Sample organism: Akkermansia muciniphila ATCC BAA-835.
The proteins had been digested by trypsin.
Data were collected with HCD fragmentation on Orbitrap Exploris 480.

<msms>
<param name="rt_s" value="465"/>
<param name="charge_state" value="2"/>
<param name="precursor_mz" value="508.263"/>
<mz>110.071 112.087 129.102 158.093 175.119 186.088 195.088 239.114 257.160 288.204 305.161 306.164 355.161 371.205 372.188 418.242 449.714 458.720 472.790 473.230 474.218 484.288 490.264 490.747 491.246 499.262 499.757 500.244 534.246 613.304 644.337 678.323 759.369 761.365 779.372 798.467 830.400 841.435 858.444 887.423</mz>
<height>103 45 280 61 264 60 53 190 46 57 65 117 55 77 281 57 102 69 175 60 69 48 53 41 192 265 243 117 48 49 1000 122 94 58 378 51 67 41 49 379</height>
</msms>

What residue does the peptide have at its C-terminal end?
Arginine, R.

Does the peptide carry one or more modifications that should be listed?
No.

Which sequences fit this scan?
KGADPESVGR, probability 0.99

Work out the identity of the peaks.
112.087 → Imm-R-NH3
158.093 → y1-NH3
175.119 → y1
257.160 → b3
355.161 → b4-NH3
372.188 → b4
418.242 → y4
499.262 → precursor-H2O++
644.337 → y6
759.369 → y7
830.400 → y8
887.423 → y9

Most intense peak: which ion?
The peak at m/z 644.337 is y6: the last 6 residues (PESVGR), charge 1+.

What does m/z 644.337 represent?
Assignment for m/z 644.337: y6, i.e. the last 6 residues (PESVGR), charge 1+.

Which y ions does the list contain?
y1, y4, y6, y7, y8 and y9.